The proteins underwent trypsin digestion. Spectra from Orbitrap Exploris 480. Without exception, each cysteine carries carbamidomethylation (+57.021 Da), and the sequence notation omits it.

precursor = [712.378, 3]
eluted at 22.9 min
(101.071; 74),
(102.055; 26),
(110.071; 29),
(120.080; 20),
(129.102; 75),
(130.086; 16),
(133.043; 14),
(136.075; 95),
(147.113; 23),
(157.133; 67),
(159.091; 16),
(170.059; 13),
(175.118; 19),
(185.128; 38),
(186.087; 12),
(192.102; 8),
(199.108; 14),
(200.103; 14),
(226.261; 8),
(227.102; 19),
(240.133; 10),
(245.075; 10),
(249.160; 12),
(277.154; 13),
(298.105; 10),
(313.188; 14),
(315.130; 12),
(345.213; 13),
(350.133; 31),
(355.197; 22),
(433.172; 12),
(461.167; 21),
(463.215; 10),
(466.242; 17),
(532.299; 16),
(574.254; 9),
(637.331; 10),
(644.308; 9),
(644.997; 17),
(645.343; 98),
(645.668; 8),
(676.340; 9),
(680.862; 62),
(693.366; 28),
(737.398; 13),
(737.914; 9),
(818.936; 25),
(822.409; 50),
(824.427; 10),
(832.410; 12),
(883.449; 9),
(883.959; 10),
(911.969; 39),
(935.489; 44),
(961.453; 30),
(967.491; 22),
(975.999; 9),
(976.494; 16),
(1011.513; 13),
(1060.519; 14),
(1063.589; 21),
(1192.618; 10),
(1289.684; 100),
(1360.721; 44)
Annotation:
175.118 y1 +R
466.242 y3 +YQ
693.366 y5 +NI
822.409 y6 +E
935.489 y7 +I
1063.589 y8 +K
532.299 y8 2+
1192.618 y9 +E
1289.684 y10 +P
645.343 y10 2+
1360.721 y11 +A
680.862 y11 2+
737.398 y12 2+ +I
818.936 y13 2+ +Y
883.449 y14 2+ +E
911.969 y15 2+ +G
975.999 y16 2+ +Q
1011.513 y17 2+ +A
185.128 b2 +LA
313.188 b3 +Q
676.340 y5-NH3
967.491 y16-NH3 2+
644.308 b6-H2O
157.133 a2
186.087 internal QG
199.108 internal PE-CO
200.103 internal AQ
227.102 internal PE
249.160 internal YI-CO
277.154 internal YI
315.130 internal QGE
350.133 internal GEY
355.197 internal PEK
463.215 internal GEYI
101.071 immonium Q
102.055 immonium E
136.075 immonium Y
976.494 y16 2+ isotope
Rank 1: LAQGEYIAPEKIENIYQR, 0.99
PTMs: none; Elemental formula: C96H151N25O30; Monoisotopic mass: 2134.1059 Da; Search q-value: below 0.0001; Measured neutral mass: 2134.112 Da; Order not fixed by the main ion series: N14-I15, Y16-Q17